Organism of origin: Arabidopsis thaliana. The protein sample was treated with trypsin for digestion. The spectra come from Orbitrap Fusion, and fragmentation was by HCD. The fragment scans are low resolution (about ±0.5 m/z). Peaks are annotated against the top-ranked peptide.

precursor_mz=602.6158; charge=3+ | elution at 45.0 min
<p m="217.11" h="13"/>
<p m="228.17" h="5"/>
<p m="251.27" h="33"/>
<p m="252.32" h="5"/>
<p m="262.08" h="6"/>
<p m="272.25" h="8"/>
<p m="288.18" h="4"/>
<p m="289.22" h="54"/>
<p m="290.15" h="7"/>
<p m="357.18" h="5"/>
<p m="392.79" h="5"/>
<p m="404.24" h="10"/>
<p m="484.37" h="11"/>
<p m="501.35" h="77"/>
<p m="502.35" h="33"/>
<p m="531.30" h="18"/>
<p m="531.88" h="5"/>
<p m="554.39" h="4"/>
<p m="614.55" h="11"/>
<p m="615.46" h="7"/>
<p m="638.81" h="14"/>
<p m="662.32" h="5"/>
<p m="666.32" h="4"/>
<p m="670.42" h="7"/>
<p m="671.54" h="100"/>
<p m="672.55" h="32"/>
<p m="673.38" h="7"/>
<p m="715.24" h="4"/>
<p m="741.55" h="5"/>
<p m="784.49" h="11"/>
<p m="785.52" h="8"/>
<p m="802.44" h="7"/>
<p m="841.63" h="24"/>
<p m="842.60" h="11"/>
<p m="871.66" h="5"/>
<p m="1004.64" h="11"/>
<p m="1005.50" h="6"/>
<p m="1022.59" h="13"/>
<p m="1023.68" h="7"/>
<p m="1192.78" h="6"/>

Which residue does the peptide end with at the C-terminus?
Arginine, written R.

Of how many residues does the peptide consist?
A total of 17 residues.

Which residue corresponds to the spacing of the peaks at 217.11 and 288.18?
Taking the difference yields 71.07, in agreement with alanine (A), residue mass 71.04.

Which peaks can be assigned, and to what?
mz,ion
289.22,y2 +NR
404.24,y3 +D
501.35,y4 +P
251.27,y4²⁺
614.55,y5 +L
671.54,y6 +G
784.49,y7 +I
841.63,y8 +G
1004.64,y9 +Y
638.81,y12²⁺ +PSS
217.11,b2 +SE
288.18,b3 +A
531.30,b5 +NE
802.44,b8 +PSS
1022.59,b10 +YG
1192.78,b12 +IG
272.25,y2-NH3
484.37,y4-NH3
502.35,y4 M+1
672.55,y6 M+1
842.60,y8 M+1
1023.68,b10 M+1

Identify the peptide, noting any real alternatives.
1) SEANEPSSYGIGLPDNR [99%]

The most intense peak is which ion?
m/z 671.54 is y6: the last 6 residues (GLPDNR), charge 1+.

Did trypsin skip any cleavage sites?
None were missed.

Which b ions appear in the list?
b2, b3, b5, b8, b10 and b12.

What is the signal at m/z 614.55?
The annotation at m/z 614.55 is y5, which stands for the last 5 residues (LPDNR), charge 1+.